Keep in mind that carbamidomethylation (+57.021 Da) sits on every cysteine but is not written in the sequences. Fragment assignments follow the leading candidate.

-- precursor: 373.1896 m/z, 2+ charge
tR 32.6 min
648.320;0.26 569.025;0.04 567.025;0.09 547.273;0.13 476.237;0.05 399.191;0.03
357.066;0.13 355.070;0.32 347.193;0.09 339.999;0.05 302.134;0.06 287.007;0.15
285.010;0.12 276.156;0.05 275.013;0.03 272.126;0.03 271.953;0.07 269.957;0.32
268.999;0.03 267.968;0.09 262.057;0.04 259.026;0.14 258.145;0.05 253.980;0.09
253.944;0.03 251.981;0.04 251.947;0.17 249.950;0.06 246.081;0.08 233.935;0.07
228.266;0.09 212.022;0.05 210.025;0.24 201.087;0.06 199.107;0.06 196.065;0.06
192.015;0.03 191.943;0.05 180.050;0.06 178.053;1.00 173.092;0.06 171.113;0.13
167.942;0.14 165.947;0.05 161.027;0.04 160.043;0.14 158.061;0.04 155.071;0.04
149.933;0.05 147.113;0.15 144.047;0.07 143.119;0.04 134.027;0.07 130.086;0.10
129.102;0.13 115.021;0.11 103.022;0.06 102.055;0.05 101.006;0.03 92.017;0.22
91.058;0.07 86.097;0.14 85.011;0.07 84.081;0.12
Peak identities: 147.113 y1, 276.156 y2, 347.193 y3, 476.237 y4, 547.273 y5, 648.320 y6, 199.107 b2, 399.191 b4, 129.102 y1-H2O, 130.086 y1-NH3, 258.145 y2-H2O, 171.113 a2, 84.081 imm. K-NH3, 102.055 imm. E
Matches: {"PTAEAEK": "near certain, 99%"}
Chemical formula: C31H52N8O13
Error: -1.0 ppm
Intensity explained: 21%
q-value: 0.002
Neutral mass: 744.365 Da
Order not shown by the fragments: none

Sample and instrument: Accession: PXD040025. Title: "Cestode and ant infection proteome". Biological source: Temnothorax nylanderi. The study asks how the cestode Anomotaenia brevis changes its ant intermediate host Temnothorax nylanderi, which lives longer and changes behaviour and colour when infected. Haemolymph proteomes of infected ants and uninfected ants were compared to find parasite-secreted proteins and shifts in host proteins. Proteolysis: trypsin. Fragment spectra were generated by HCD and measured on Q Exactive HF.